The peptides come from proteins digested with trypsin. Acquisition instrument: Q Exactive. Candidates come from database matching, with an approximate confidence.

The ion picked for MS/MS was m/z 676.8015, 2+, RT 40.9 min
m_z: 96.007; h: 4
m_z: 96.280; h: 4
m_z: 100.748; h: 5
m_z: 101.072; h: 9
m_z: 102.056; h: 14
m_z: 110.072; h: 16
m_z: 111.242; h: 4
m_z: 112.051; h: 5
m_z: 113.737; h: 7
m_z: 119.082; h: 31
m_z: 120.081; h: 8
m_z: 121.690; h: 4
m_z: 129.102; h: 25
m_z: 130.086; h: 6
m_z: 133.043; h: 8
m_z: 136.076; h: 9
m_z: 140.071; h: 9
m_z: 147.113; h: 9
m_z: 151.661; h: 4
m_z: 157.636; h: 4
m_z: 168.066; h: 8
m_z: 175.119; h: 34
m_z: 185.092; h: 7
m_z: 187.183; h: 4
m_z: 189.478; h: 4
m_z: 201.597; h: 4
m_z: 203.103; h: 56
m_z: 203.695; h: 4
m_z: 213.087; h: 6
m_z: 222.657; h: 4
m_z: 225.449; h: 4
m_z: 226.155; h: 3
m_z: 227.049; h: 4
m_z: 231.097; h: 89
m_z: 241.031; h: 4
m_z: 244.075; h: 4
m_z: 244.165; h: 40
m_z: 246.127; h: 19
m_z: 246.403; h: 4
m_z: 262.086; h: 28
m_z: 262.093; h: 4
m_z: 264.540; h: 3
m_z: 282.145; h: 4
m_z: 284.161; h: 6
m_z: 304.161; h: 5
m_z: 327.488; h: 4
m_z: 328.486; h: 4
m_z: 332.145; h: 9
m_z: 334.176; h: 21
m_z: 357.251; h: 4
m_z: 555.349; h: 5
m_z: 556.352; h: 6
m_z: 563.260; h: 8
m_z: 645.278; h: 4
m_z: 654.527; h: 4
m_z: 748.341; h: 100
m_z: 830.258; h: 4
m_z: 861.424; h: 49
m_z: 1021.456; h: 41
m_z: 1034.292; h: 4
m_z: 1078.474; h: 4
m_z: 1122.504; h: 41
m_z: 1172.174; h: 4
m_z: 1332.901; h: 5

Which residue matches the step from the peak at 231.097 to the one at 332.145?
A gap of 101.048 fits threonine (T), residue mass 101.048.

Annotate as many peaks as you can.
y1 +R 175.119, y2 +E 304.161, y4 +C(+57.02)V 563.260, y6 +AN 748.341, y7 +I 861.424, y8 +C(+57.02) 1021.456, y9 +T 1122.504, b2 +TE 231.097, b3 +T 332.145, b2-18 213.087, a2 203.103, TC(+57.02)-18 internal 244.075, TC(+57.02) internal 262.086, imm(E) 102.056, imm(C(cam)) 133.043

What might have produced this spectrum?
TETC(+57.02)IANC(+57.02)VER 99%

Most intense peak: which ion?
m/z 748.341 is due to y6, that is, the last 6 residues (ANCVER), charge 1+.

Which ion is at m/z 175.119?
The ion at m/z 175.119 is y1, corresponding to the last residue (R), charge 1+.